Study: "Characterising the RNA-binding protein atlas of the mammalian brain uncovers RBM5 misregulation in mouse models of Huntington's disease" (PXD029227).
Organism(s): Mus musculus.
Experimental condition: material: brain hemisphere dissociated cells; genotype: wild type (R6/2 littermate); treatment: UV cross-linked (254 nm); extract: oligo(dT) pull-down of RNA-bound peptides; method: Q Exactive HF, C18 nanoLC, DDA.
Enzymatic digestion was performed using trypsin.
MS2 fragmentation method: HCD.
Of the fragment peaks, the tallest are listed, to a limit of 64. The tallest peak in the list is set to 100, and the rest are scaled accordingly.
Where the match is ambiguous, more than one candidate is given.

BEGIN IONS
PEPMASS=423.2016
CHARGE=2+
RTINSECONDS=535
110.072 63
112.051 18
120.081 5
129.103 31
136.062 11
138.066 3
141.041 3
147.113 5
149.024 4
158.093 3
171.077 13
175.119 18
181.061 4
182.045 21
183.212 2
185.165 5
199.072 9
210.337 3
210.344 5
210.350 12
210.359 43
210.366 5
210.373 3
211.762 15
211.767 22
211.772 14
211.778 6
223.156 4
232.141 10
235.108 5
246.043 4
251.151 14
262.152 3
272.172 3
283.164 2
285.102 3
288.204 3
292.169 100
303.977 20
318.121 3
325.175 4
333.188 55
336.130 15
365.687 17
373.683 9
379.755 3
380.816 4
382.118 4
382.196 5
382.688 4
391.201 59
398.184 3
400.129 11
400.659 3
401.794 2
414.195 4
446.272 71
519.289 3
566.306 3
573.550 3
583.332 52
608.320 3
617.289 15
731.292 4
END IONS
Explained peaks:
| m/z | ion |
|---|---|
| 110.072 | imm(H) |
| 158.093 | y(1)-NH3 |
| 175.119 | y(1) |
| 199.072 | b(2)-CH4SO |
| 223.156 | int. HL-CO |
| 232.141 | y(2) |
| 251.151 | int. HL |
| 283.164 | y(5)-H2O++ |
| 285.102 | int. M[Oxidation]H |
| 292.169 | y(5)++ |
| 333.188 | y(3) |
| 336.130 | b(3)-CH4SO |
| 365.687 | y(6)++ |
| 382.118 | b(3)-H2O |
| 391.201 | parent-CH4SO++ |
| 398.184 | int. M[Oxidation]HL |
| 400.129 | b(3) |
| 414.195 | parent-H2O++ |
| 446.272 | y(4) |
| 566.306 | y(5)-NH3 |
| 583.332 | y(5) |
Peptide: DM[Oxidation]HLTGR
Confidence: very strong, 99%
Close rivals: none
PTMs: oxidation on M2; Molecular formula: C33H56N12O12S; Monoisotopic mass: 844.3861 Da; Precursor mass error: +3.0 ppm; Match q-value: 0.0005; Stretches of unproven order: none